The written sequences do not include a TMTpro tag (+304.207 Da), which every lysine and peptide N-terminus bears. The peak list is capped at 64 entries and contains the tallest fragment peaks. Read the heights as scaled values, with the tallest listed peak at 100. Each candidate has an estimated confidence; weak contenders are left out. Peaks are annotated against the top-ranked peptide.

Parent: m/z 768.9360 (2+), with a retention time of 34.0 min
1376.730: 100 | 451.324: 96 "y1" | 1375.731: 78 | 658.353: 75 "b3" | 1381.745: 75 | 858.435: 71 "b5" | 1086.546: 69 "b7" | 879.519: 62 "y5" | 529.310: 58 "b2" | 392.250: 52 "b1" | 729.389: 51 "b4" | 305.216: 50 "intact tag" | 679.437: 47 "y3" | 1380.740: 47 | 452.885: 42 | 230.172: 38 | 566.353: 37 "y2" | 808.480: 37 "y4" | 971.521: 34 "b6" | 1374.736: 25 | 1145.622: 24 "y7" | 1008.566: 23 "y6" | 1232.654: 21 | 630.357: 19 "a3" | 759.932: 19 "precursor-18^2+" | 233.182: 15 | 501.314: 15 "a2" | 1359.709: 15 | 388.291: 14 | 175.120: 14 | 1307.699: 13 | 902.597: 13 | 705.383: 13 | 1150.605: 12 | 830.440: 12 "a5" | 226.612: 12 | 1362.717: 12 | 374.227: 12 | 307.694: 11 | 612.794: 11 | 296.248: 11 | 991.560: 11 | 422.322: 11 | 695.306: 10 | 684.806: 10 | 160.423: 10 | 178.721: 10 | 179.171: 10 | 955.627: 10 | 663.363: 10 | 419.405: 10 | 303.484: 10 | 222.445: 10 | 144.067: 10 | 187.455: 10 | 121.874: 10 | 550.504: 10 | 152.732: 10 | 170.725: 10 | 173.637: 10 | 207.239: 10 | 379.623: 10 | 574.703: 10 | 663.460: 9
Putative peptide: SHEAELDK 0.99
Modified residues: only the fixed ones
Calculated mass: 1535.8441 Da
Precursor mass error: +8.7 ppm
Share of listed intensity explained: 50%
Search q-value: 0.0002
Organism: Mus musculus
Measured neutral mass: 1535.857 Da

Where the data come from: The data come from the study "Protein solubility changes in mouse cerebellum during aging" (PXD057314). The sample under study is from Mus musculus. Conditions of this sample: run type: fraction series; material: cerebellum; fraction: 42. Protein cleavage by trypsin. The mass spectrometer used was Orbitrap Exploris 480, with HCD as the fragmentation method.